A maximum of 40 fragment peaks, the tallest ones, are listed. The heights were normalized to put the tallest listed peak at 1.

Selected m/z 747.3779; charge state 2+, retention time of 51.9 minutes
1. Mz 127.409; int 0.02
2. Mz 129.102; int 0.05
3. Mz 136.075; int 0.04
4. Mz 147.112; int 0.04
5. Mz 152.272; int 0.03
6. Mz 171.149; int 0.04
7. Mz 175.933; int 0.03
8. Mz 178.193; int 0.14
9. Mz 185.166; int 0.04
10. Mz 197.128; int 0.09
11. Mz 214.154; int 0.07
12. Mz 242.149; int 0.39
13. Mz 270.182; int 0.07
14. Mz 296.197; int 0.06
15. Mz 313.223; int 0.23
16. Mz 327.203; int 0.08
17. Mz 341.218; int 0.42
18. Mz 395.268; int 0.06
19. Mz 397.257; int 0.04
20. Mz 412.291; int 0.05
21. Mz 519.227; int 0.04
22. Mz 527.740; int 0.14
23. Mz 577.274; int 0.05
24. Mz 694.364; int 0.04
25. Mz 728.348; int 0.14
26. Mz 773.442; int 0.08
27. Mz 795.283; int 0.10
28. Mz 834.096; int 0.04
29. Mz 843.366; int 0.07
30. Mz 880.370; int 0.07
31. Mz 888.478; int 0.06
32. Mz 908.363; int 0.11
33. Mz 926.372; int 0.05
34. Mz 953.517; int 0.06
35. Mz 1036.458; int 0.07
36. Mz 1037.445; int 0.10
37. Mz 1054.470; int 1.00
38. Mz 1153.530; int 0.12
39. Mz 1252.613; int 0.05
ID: AGIVVPNDGNC(cam)HLK
Confidence: confident
Chemical formula: C63H104N20O20S | Calculated mass: 1492.7456 Da | Explained intensity: 74% | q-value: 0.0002 | From protein: Integrin beta-8 (ITGB8, P26012) | Residues: 297-310 | Organism: Homo sapiens
Annotation: y1-H2O 129.10; y1 147.11; internal VP 197.13; a3 214.15; b3 242.15; internal GIV 270.18; internal VVP 296.20; a4 313.22; b4 341.22; y3 397.26; y9-NH3 2+ 519.23; y9 2+ 527.74; y10 2+ 577.27; y6 728.35; y7 843.37; y9-H2O 1036.46; y9-NH3 1037.45; y9 1054.47; y10 1153.53; y11 1252.61

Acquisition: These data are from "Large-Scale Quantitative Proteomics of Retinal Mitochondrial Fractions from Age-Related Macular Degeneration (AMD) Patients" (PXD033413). The sample was taken from Homo sapiens. Sample details: material: retinal pigment epithelium, organelle-enriched fraction; clinical group: early AMD (Minnesota Grading System stage 2). Proteins were digested with trypsin. Measurements were performed with Orbitrap Fusion Lumos as the instrument.